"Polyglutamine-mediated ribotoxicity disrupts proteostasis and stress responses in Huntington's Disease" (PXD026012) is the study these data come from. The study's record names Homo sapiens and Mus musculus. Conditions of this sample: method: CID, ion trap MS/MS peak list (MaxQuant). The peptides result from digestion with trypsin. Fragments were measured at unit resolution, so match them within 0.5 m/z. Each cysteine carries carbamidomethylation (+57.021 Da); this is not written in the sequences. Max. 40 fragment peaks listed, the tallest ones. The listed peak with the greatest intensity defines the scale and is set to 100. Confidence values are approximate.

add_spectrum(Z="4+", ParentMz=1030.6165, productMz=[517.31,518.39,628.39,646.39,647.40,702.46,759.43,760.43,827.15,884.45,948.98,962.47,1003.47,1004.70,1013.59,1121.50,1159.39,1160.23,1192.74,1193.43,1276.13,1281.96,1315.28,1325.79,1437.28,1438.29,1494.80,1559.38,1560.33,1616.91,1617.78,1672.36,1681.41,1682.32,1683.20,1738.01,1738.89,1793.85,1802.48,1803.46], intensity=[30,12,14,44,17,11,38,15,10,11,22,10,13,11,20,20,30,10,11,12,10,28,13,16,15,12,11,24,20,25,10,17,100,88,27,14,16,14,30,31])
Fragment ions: 517.31: y5 | 518.39: y5 M+1 | 628.39: y6-H2O | 646.39: y6 | 647.40: y6 M+1 | 759.43: y7 | 760.43: y7 M+1 | 827.15: b14²⁺ | 884.45: b15²⁺ | 948.98: b16²⁺ | 962.47: b8 | 1003.47: y9 | 1013.59: b17²⁺ | 1192.74: b20²⁺ or b10 | 1315.28: b22²⁺ | 1437.28: b24²⁺ | 1494.80: b25²⁺ | 1559.38: b26²⁺ | 1616.91: b27²⁺ | 1681.41: b28²⁺ | 1738.01: b29²⁺ | 1802.48: b30²⁺
What it could be: {"KEDSDEEEDDDSEEDEEDDEDEDEDEDEIEPAAMK": "highly likely, 90%"}
Modified residues: none; Formula: C158H231N37O90S; Monoisotopic mass: 4118.4357 Da; Explained intensity: 57%; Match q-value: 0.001; Measured neutral mass: 4118.437 Da